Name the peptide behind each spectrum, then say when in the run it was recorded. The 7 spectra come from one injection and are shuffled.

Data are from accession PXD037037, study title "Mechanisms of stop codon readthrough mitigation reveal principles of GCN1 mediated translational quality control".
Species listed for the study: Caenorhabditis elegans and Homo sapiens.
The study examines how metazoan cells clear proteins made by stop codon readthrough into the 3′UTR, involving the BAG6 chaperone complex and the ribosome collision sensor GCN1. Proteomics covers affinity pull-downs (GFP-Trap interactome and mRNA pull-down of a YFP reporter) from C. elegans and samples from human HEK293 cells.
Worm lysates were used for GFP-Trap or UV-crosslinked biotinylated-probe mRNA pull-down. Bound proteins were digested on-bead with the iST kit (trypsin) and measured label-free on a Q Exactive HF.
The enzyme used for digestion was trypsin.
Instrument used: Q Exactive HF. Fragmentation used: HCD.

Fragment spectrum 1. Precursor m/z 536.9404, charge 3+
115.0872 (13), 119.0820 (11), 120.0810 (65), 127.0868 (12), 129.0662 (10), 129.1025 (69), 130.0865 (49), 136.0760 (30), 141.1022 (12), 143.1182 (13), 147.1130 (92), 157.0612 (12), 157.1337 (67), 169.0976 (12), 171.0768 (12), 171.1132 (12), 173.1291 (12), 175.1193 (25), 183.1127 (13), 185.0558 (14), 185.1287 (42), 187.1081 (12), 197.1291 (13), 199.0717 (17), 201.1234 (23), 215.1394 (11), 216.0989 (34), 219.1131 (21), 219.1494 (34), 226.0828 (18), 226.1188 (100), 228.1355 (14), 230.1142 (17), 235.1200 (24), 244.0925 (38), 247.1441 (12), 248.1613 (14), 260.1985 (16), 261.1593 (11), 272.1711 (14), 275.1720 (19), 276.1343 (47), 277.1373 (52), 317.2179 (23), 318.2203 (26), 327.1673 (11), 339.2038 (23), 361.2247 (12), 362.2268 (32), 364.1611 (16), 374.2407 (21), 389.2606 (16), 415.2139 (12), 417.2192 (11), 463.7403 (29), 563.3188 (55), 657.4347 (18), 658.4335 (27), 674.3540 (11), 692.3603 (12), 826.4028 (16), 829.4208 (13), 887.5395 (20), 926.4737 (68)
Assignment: NETPQIPHEPFATK
Confidence: almost certain
Explained peaks:
120.0810  imm(F)
129.1025  y1-H2O
130.0865  y1-NH3
147.1130  y1
216.0989  a2
226.0828  b2-H2O
244.0925  b2
248.1613  y2
327.1673  internal TPQ
339.2038  internal PQI
364.1611  internal PHE
415.2139  y7++
463.7403  y8++
563.3188  y5
674.3540  y6-H2O
692.3603  y6
829.4208  y7
926.4737  y8
Elution time: 82.0 minutes

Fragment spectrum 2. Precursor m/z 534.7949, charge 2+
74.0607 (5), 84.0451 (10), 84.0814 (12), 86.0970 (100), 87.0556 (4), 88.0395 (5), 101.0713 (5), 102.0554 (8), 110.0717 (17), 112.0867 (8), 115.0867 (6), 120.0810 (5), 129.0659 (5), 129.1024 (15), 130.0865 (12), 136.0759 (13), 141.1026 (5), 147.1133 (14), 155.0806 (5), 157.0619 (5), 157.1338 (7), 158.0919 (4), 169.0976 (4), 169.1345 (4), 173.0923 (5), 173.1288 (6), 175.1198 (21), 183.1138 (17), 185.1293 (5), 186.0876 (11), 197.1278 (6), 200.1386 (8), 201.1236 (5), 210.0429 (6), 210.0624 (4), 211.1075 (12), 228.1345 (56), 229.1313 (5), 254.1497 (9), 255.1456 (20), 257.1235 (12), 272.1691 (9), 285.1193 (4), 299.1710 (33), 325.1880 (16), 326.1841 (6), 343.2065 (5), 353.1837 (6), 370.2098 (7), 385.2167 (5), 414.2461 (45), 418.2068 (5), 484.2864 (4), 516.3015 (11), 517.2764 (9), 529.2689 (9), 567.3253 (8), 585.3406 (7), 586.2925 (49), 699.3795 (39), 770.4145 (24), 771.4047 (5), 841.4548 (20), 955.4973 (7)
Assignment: LNAALGDAAPR
Confidence: almost certain
Explained peaks:
86.0970  imm(L/I)
87.0556  imm(N)
88.0395  imm(D)
112.0867  imm(R-NH3)
141.1026  internal AP-CO
157.1338  internal AL-CO
158.0919  y1-NH3
169.0976  internal AP
175.1198  y1
185.1293  internal AL
186.0876  internal NA
200.1386  a2
211.1075  b2-NH3
228.1345  b2
255.1456  y2-NH3
257.1235  internal NAA
272.1691  y2
299.1710  b3
326.1841  y3-NH3
343.2065  y3
353.1837  b4-NH3
370.2098  b4
414.2461  y4
529.2689  y5
586.2925  y6
699.3795  y7
770.4145  y8
841.4548  y9
955.4973  y10
Elution time: 57.6 minutes

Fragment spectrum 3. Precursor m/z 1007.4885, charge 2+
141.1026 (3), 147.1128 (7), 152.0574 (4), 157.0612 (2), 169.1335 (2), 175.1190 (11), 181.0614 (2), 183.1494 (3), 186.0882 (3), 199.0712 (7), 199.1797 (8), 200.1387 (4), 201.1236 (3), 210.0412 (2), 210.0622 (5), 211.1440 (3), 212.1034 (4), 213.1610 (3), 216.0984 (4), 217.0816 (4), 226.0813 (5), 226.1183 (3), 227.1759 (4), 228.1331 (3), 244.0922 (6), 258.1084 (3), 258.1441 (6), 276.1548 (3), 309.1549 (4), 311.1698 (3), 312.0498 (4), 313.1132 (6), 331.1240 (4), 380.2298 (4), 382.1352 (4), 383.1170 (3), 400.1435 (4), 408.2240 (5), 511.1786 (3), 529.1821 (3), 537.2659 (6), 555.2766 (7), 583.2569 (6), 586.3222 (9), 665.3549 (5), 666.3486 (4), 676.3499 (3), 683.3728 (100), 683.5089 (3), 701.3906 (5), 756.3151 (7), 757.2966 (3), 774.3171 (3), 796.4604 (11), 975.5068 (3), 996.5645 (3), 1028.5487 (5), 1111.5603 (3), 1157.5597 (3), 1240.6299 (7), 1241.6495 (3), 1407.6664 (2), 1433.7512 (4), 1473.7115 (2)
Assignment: ENSSENLDESILPPNVEK
Confidence: almost certain
Explained peaks:
147.1128  y1
183.1494  internal LP-CO
199.0712  internal SE-H2O
199.1797  internal IL-CO
200.1387  internal NL-CO
201.1236  internal SI
211.1440  internal LP
212.1034  internal PN
216.0984  a2
217.0816  internal SE
226.0813  b2-H2O
227.1759  internal IL
228.1331  internal NL
244.0922  b2
258.1441  y2-H2O
276.1548  y2
309.1549  internal PPN
311.1698  internal PNV
313.1132  b3-H2O
331.1240  b3
400.1435  b4-H2O
408.2240  internal PPNV
529.1821  b5-H2O
537.2659  internal PPNVE
586.3222  y5
665.3549  y6-H2O
666.3486  y6-NH3
683.3728  y6
756.3151  b7-H2O
757.2966  b7-NH3
774.3171  b7
796.4604  y7
996.5645  y9
1240.6299  y11
Elution time: 108.5 minutes

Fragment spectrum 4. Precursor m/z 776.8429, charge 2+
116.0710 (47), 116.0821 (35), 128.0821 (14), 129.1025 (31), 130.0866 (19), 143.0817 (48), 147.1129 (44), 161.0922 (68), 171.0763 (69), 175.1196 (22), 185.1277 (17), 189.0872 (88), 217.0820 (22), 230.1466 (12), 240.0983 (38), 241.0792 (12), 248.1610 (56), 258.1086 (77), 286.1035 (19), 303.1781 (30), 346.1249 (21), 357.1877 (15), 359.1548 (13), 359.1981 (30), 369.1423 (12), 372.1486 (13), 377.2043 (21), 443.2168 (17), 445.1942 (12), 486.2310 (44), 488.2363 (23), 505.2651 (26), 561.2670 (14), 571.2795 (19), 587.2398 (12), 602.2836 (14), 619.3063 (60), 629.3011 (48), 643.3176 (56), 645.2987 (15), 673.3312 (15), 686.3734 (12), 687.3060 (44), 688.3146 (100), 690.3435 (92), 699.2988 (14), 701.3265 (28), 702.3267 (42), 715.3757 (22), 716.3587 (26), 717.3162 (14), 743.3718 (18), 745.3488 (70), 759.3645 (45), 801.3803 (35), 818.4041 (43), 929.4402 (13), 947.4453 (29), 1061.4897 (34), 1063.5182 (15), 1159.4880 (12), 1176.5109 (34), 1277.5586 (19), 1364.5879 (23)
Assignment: STSTDNEQANQETK
Confidence: almost certain
Explained peaks:
129.1025  y1-H2O
130.0866  y1-NH3
147.1129  y1
161.0922  a2
171.0763  b2-H2O
189.0872  b2
217.0820  internal TD
248.1610  y2
258.1086  b3-H2O
359.1548  b4-H2O
377.2043  y3
488.2363  y4-NH3
505.2651  y4
602.2836  y5-NH3
619.3063  y5
690.3435  y6
801.3803  y7-NH3
818.4041  y7
929.4402  y8-H2O
947.4453  y8
1061.4897  y9
1159.4880  y10-NH3
1176.5109  y10
1277.5586  y11
1364.5879  y12
Elution time: 10.3 minutes

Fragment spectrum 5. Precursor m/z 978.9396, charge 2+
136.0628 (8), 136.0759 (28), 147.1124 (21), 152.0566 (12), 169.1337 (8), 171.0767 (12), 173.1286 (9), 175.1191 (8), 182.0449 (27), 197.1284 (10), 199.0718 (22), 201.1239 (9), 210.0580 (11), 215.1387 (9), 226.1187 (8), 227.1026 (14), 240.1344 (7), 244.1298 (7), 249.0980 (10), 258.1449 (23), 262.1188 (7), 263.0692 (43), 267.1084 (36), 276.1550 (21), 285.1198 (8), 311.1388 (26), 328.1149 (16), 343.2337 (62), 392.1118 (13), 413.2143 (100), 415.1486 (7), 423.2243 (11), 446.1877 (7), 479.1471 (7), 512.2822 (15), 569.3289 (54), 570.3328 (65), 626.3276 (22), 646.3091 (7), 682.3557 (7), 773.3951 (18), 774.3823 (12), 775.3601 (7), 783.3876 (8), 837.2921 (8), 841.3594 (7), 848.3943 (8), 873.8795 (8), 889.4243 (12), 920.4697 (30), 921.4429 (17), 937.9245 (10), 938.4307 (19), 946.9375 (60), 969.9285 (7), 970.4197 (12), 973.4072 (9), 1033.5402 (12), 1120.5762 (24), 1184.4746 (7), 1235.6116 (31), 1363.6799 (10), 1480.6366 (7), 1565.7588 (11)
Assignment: DM(ox)ESDKDSLFFNVHEK
Confidence: almost certain
Explained peaks:
147.1124  y1
173.1286  internal SL-CO
199.0718  b2-CH4SO
201.1239  internal SL
244.1298  internal DK
249.0980  internal HE-H2O
258.1449  y2-H2O
262.1188  internal FN
263.0692  b2
267.1084  internal HE
276.1550  y2
328.1149  b3-CH4SO
392.1118  b3
413.2143  y3
415.1486  b4-CH4SO
446.1877  internal SDKD
479.1471  b4
512.2822  y4
626.3276  y5
682.3557  y11++
773.3951  y6
774.3823  y13-H2O++
783.3876  y13++
837.2921  b7
841.3594  b14++
920.4697  y7
946.9375  parent-CH4SO++
969.9285  parent-H2O++
970.4197  parent-NH3++
973.4072  b9-CH4SO
1033.5402  y8
1120.5762  y9
1184.4746  b10
1235.6116  y10
1565.7588  y13
Elution time: 83.9 minutes

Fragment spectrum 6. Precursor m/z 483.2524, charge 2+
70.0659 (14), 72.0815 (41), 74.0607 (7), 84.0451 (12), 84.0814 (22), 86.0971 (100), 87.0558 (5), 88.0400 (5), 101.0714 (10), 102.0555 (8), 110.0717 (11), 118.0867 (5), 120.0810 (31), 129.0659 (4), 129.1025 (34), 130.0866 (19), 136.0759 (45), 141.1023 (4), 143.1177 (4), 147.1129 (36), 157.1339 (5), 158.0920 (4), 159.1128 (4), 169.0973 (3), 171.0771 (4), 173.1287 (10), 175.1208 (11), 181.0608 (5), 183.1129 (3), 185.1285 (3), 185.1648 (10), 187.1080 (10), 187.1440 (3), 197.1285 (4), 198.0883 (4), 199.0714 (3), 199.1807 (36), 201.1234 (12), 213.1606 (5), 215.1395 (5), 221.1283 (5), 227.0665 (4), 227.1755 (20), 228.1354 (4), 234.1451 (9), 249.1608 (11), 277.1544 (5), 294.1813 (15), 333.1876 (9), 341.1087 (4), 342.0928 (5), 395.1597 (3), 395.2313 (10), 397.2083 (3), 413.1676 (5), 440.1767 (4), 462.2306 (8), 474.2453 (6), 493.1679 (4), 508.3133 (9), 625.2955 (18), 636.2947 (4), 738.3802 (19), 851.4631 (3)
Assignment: QDDVLTFK
Confidence: almost certain
Explained peaks:
72.0815  imm(V)
74.0607  imm(T)
84.0451  imm(Q-NH3)
84.0814  imm(K-NH3)
86.0971  imm(L/I)
88.0400  imm(D)
101.0714  a1
120.0810  imm(F)
129.1025  y1-H2O
130.0866  y1-NH3
147.1129  y1
185.1648  internal VL-CO
187.1440  internal LT-CO
197.1285  internal LT-H2O
213.1606  internal VL
215.1395  internal LT
227.0665  b2-NH3
277.1544  y2-NH3
294.1813  y2
341.1087  b3-H2O
342.0928  b3-NH3
395.2313  y3
440.1767  b4-H2O
474.2453  parent-H2O++
508.3133  y4
Elution time: 76.8 minutes

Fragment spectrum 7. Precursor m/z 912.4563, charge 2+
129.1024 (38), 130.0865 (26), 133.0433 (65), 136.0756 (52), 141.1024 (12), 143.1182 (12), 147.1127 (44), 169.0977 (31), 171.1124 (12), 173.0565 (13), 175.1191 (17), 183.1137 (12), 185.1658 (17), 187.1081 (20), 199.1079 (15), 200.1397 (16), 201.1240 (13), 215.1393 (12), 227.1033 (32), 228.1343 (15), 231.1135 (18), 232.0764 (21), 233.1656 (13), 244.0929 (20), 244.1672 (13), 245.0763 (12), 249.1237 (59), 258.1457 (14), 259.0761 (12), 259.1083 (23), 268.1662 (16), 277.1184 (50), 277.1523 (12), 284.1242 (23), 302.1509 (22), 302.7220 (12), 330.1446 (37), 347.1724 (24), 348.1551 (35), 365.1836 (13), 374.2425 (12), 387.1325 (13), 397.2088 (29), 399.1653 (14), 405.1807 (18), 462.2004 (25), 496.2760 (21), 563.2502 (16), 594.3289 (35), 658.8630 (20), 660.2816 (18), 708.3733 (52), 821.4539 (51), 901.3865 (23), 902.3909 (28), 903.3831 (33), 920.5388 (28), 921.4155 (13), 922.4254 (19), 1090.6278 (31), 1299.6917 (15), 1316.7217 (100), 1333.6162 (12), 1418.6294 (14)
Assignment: EFAC(cam)PEGLVINGYQVK
Confidence: almost certain
Explained peaks:
129.1024  y1-H2O
130.0865  y1-NH3
133.0433  imm(C(cam))
136.0756  imm(Y)
143.1182  internal GL-CO
147.1127  y1
171.1124  internal GL
199.1079  internal PE-CO
200.1397  internal IN-CO
227.1033  internal PE
228.1343  internal IN
232.0764  internal AC(cam)
249.1237  a2
259.1083  b2-H2O
277.1184  b2
284.1242  internal PEG
330.1446  b3-H2O
348.1551  b3
374.2425  y3
387.1325  internal C(cam)PE
397.2088  internal PEGL
496.2760  internal PEGLV
594.3289  y5
658.8630  y12++
708.3733  y6
821.4539  y7
1090.6278  y10
1299.6917  y12-NH3
1316.7217  y12
Elution time: 130.5 minutes